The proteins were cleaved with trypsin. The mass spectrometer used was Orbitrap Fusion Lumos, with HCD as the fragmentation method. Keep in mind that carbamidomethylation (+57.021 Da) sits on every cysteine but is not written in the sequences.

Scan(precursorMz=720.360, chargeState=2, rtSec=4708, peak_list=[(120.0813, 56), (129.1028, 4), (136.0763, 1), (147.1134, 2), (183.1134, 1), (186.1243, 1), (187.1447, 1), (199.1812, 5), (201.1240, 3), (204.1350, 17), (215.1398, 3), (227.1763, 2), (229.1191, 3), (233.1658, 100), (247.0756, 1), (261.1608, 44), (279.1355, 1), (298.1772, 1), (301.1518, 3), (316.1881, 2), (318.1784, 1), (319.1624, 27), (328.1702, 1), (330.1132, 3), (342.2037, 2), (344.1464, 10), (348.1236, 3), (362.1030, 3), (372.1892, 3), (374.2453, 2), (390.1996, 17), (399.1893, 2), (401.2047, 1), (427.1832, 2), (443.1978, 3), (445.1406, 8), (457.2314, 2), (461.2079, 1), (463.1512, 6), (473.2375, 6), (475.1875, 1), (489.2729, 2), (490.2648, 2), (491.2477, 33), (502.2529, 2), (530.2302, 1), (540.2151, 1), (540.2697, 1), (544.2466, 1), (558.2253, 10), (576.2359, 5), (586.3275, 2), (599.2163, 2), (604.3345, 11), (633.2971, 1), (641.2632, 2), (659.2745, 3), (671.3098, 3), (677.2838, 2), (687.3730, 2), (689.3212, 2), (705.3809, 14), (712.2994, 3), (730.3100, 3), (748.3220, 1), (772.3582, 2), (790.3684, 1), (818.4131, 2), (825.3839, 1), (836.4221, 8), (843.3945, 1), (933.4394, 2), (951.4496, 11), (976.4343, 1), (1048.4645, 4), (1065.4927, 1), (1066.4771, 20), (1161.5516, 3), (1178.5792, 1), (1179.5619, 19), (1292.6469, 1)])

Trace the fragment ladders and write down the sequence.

Precursor neutral mass is 1438.705 Da (m/z 720.360, charge state 2+).

y ions, from the C-terminus, starting at water plus a proton (19.018):
y1 147.1134: +128.0956 = K
y2 204.1350: +57.0216 = G
y3 319.1624: +115.0274 = a gap consistent with D
y4 390.1996: +71.0372 = A
y5 491.2477: +101.0481 = T
y6 604.3345: +113.0868 = L/I
y7 705.3809: +101.0464 = T
y8 836.4221: +131.0412 = M
y9 951.4496: +115.0275 = D
y10 1066.4771: +115.0275 = D
y11 1179.5619: +113.0848 = L/I
y12 1292.6469: +113.0850 = L/I
Remaining mass between the last y ion and MH+: 147.07 = F

b series read N-terminus first; origin at a proton (1.007):
b2 261.1608: +260.1535 = possibly F + L/I
b3 374.2453: +113.0845 = L/I
b4 489.2729: +115.0276 = D

Reading, N- to C-terminus: FLLDDMTLTA[gap 115.0274]GK (unresolved stretches are given as masses). L is written for L/I.

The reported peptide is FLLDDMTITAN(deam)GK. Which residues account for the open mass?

115.0274 = N(deam) (calculated 115.027)
Calculated mass 1438.701 Da; observed 1438.705 Da.

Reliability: 98%
Fragment ions: 233.1658 a2, 120.0813 imm. F, 261.1608 b2, 491.2477 y5, 319.1624 y3, 1066.4771 y10, 1179.5619 y11, 390.1996 y4, 204.1350 y2, 705.3809 y7, 604.3345 y6, 951.4496 y9, 344.1464 int. LDD, 836.4221 y8, 463.1512 int. DDMT, 473.2375 y5-H2O, 199.1812 int. LL-CO, 1048.4645 y10-H2O, 129.1028 y1-H2O, 229.1191 int. LD, 1161.5516 y11-H2O, 301.1518 y3-H2O, 372.1892 y4-H2O, 330.1132 int. DMT-H2O, 348.1236 int. DMT, 362.1030 int. DDM, 201.1240 int. LD-CO, 215.1398 int. TI, 227.1763 int. LL, 687.3730 y7-H2O, 342.2037 int. LLD, 489.2729 b4, 147.1134 y1, 457.2314 int. LLDD, 933.4394 y9-H2O, 586.3275 y6-H2O, 374.2453 b3, 818.4131 y8-H2O, 316.1881 int. TIT, 475.1875 int. LDDM, 187.1447 int. TI-CO, 186.1243 y2-H2O, 1292.6469 y12, 401.2047 int. ITAN(deam), 298.1772 int. TIT-H2O, 461.2079 int. DMTI, 247.0756 int. DM